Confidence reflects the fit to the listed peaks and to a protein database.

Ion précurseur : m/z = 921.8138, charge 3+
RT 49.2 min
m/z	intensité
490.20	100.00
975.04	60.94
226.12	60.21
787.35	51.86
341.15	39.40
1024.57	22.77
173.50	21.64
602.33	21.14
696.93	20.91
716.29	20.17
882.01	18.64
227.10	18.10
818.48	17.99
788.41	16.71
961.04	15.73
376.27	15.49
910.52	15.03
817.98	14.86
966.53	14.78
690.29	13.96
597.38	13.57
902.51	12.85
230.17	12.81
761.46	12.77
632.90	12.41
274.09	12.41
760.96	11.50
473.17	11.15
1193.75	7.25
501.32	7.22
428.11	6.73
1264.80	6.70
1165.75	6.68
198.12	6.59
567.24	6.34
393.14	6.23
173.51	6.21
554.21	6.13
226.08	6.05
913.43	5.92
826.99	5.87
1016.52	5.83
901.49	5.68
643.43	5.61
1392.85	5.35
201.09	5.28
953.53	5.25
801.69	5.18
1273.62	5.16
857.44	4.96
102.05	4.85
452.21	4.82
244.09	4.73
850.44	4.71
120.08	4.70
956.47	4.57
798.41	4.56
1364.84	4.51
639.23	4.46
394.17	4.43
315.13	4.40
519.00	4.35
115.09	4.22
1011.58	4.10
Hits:
  [TMT6plex]-VLRPQVTAVAQQNQGEVPEPQDM (confidence 0.99)
Mods: a TMT 6/10/11-plex tag on the N-terminus
Formula: C115[13C]4H196N33[15N]O39S
Calculated monoisotopic mass: 2762.4224 Da
Bond coverage: 11 of 22
Precursor neutral mass: 2762.420 Da
Termini: one end was not made by the enzyme
Matched peaks:
immonium E: 102.05
internal PQ-CO: 198.12
internal PQ: 226.12
internal PE: 227.10
intact tag: 230.17
internal QD: 244.09
internal QGE: 315.13
internal PQD: 341.15
y3: 393.14
internal PEPQ: 452.21
y4-NH3: 473.17
y4: 490.20
internal PEPQD: 567.24
b9++: 597.38
b10++: 632.90
b11++: 696.93
y6: 716.29
b12++: 760.96
b12++ M+1: 761.46
b13++: 817.98
b13++ M+1: 818.48
b14++: 882.01
b15++: 910.52
b16-NH3++: 966.53
b16++: 975.04
b17++: 1024.57
a9: 1165.75
b9: 1193.75
b10: 1264.80
b11: 1392.85

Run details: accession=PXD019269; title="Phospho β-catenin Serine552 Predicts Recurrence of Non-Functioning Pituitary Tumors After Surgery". Taxon: Homo sapiens. Sample conditions: material: pituitary tumour tissue; clinical group: non-functioning pituitary tumour; extract: TiO2 phosphopeptide enrichment; tmt channels: non-invasive/non-recurrent (126), invasive (127, 129), recurrent (130); fraction: bRPLC fraction 7. Protease: trypsin. Mass spectrometer LTQ Orbitrap, fragmentation HCD.